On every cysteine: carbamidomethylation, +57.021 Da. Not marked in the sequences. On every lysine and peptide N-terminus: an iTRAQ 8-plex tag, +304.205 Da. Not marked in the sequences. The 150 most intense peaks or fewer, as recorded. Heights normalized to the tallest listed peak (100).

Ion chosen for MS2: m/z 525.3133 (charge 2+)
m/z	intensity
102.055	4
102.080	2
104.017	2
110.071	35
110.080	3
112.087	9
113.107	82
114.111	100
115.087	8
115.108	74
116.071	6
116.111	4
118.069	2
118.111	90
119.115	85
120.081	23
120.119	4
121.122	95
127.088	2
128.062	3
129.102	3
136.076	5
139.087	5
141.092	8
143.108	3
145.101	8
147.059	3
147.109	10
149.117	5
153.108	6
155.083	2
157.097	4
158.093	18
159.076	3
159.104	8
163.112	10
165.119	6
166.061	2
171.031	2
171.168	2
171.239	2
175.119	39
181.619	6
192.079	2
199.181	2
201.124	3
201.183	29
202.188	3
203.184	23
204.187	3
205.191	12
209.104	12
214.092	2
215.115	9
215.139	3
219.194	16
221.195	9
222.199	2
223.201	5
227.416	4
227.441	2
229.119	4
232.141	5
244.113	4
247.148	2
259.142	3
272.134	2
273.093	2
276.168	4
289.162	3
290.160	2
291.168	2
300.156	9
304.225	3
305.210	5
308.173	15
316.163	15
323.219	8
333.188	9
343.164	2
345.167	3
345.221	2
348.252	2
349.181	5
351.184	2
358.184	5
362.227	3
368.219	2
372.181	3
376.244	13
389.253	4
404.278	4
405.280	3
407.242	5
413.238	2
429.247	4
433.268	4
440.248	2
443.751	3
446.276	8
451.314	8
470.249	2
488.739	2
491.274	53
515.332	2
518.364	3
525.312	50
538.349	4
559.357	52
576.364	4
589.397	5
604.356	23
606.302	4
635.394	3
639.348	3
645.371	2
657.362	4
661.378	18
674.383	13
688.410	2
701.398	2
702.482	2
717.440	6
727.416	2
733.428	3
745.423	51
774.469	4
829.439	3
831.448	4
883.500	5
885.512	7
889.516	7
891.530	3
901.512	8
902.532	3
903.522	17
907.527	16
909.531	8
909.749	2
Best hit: ADIITGR
Reliability: strong
Chemical formula: C38[13C]7H80N13[15N]O14 | Calculated monoisotopic mass: 1048.6184 Da | Precursor error: -6.0 ppm | Measured neutral mass: 1048.612 Da | Order taken from the database: none
Peaks accounted for: 112.087 = immonium R-NH3, 113.107 = reporter, 114.111 = reporter, 115.108 = reporter, 116.111 = reporter, 118.111 = reporter, 119.115 = reporter, 120.119 = reporter, 121.122 = reporter, 158.093 = y1-NH3, 175.119 = y1, 215.115 = y2-NH3, 232.141 = y2, 305.210 = cleaved tag, 316.163 = y3-NH3, 333.188 = y3, 348.252 = a1, 376.244 = b1, 429.247 = y4-NH3, 446.276 = y4, 491.274 = b2, 559.357 = y5, 576.364 = a3, 604.356 = b3, 657.362 = y6-NH3, 674.383 = y6, 717.440 = b4

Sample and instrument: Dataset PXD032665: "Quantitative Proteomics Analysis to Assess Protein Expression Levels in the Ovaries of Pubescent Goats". The biological source of the sample is Capra hircus. The sample: strain: Anhui white goat; material: ovary; itraq mix: prepubertal and pubertal ovaries. The proteins were cleaved with trypsin. Recorded on Q Exactive HF.